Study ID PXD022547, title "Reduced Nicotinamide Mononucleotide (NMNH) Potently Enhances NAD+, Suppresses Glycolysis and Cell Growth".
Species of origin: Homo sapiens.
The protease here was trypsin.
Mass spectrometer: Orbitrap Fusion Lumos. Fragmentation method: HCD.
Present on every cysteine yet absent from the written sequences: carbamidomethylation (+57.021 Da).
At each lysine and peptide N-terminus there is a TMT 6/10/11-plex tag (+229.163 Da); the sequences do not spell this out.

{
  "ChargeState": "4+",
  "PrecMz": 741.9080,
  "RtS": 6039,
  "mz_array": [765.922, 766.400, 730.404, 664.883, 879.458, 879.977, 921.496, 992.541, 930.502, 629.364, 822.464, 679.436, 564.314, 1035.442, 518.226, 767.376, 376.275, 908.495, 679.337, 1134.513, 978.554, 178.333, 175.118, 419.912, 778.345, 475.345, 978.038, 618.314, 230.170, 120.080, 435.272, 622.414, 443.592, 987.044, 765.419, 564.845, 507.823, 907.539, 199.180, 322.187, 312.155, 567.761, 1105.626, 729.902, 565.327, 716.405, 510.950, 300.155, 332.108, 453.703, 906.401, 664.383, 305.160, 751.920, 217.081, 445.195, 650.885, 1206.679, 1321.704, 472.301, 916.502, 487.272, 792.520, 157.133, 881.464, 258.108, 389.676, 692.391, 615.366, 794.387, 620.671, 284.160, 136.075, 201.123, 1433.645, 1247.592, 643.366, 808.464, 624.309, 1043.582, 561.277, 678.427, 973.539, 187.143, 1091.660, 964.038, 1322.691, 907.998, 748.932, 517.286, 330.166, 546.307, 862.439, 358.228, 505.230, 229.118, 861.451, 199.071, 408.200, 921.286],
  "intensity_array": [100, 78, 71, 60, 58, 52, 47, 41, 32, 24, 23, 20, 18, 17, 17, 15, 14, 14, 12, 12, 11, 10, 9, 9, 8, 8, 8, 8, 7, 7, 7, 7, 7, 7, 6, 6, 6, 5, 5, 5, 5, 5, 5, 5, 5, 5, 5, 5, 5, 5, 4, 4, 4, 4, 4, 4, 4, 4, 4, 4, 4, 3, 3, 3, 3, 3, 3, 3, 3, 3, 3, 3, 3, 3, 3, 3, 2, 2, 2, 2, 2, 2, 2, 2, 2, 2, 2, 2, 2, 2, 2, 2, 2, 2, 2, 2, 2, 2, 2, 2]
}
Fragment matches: {"y1 +R": 175.118, "y2 +F": 322.187, "y3 +L": 435.272, "y4 +E": 564.314, "y5 +D": 679.337, "y7 +IS": 879.458, "y8 +L": 992.541, "y9 +L": 1105.626, "y10 +T": 1206.679, "y11 +D": 1321.704, "b1 +Q": 358.228, "b4^2+ +VEK": 472.301, "b5^2+ +A": 507.823, "b6^2+ +N": 564.845, "b7^2+ +E": 629.364, "b8^2+ +A": 664.883, "b9^2+ +M": 730.404, "b10^2+ +A": 765.922, "b11^2+ +I": 822.464, "b12^2+ +D": 879.977, "b13^2+ +T": 930.502, "b14^2+ +L": 987.044, "b15^2+ +L": 1043.582, "y2-NH3": 305.160, "y4-H2O": 546.307, "y7-H2O": 861.451, "y7-NH3": 862.439, "b13-H2O^2+": 921.496, "b14-H2O^2+": 978.038, "int. DT-H2O": 199.071, "int. IS": 201.123, "int. DT": 217.081, "int. VE": 229.118, "int. AID": 300.155, "int. IDT-H2O": 312.155, "int. IDT": 330.166, "int. SDE": 332.108, "int. ISDE": 445.195, "int. DELF": 505.230, "F immonium": 120.080, "cleaved tag": 230.170}
Candidate: QVEKANEAMAIDTLLISDELFR
Est. probability: 99%
Calculated mass: 2963.6044 Da; Precursor error: -0.5 ppm; Explained intensity: 62%; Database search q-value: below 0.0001; Protein: Protein pelota homolog (PELO, Q9BRX2); Position in protein: 298-319; Protein's organism: Homo sapiens; Measured neutral mass: 2963.603 Da; Order not fixed by the main ion series: V2-K4, I16-S17